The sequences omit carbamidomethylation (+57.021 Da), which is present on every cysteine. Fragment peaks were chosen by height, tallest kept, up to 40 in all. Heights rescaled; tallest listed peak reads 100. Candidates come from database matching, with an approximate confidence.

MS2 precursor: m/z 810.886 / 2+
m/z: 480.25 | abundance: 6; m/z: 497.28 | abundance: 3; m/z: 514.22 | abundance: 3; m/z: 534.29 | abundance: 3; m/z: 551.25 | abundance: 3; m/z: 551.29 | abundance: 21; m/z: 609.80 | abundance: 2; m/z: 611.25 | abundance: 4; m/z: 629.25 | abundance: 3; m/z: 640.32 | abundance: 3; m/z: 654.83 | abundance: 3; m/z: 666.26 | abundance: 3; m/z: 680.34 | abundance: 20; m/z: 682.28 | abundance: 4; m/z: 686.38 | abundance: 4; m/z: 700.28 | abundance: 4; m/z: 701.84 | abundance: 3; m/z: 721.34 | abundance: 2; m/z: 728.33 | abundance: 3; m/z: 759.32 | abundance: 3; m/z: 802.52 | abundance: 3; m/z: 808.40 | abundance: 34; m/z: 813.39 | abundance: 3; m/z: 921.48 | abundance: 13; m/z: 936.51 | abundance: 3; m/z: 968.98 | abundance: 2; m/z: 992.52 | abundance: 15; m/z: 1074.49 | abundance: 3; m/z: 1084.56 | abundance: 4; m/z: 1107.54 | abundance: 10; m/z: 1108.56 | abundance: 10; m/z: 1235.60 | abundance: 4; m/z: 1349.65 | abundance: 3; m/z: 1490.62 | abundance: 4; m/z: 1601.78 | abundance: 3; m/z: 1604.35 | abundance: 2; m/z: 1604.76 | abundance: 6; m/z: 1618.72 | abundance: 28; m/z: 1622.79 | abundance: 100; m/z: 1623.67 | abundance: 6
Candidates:
- EAANQDALQEAGTFR 99%
Modified residues: none | Backbone bonds with an ion: 9 of 14 | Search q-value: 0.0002 | Measured neutral mass: 1619.757 Da | Order taken from the database: E1-A3, G12-R15
Marked peaks: 808.40: y7, 551.29: y5, 680.34: y6, 992.52: y9, 921.48: y8, 1107.54: y10, 480.25: y4, 1235.60: y11, 700.28: b7, 682.28: b7-18, 611.25: b6-18, 514.22: b5, 701.84: y13-18^2, 1349.65: y12, 629.25: b6, 609.80: y11-17^2

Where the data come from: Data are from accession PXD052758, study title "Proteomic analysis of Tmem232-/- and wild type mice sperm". Origin (species): Mus musculus. Recorded for this sample: material: sperm from caudal epididymis; time: 8 weeks old; multiplexed genotypes: Tmem232 knockout and wild type. The proteins were cleaved with trypsin. Note that the instrument was timsTOF Pro. These are deconvoluted peaks, so an ion of higher charge, the precursor included, can appear at its 1+ m/z.